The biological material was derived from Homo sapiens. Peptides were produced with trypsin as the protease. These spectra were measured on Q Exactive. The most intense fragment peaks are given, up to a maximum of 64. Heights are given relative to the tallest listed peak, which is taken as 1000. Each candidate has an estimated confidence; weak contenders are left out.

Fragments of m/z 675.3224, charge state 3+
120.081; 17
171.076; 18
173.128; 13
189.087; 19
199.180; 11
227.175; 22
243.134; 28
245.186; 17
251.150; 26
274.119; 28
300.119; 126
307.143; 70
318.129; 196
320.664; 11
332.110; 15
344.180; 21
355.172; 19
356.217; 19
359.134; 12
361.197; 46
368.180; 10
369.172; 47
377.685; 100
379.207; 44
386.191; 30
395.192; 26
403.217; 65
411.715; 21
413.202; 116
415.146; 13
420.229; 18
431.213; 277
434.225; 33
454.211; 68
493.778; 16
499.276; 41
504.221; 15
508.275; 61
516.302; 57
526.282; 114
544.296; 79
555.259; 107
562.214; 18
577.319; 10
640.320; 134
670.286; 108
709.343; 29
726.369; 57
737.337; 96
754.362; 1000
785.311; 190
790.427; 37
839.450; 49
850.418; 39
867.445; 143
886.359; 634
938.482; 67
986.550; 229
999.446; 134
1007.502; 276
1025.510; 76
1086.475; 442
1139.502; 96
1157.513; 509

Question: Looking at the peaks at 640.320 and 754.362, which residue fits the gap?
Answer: The gap amounts to 114.042; the matching residue is asparagine (N) at residue mass 114.043.

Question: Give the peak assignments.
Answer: y2 +C[+57.0215]K at 307.143; y3 +F at 454.211; y4 +T at 555.259; y5 +D at 670.286; y6 +D at 785.311; y7 +T at 886.359; y8 +I at 999.446; y9 +S at 1086.475; y10 +A at 1157.513; b2 +HL at 251.150; b3 +Q at 379.207; b4 +F at 526.282; b5 +N at 640.320; b5^2 at 320.664; b6 +N at 754.362; b6^2 at 377.685; b7 +I at 867.445; b7^2 at 434.225; b8 +A at 938.482; b9 +S at 1025.510; y10-H2O at 1139.502; b3-H2O at 361.197; b6-NH3 at 737.337; b6-NH3^2 at 369.172; b7-NH3 at 850.418; b9-H2O at 1007.502; a6 at 726.369; a7 at 839.450; int(TDD) at 332.110; int(QFNN) at 504.221; immonium F at 120.081

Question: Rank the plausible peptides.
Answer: HLQFNNIASITDDTFC[+57.0215]K (0.99)

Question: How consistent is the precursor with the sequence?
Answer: -0.8 ppm, based on a calculated m/z of 675.3229.

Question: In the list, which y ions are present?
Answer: y2, y3, y4, y5, y6, y7, y8, y9 and y10.

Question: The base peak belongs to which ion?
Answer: m/z 754.362 is labelled b6, which refers to the first 6 residues (HLQFNN), charge 1+.

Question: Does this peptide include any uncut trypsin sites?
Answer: The peptide contains none.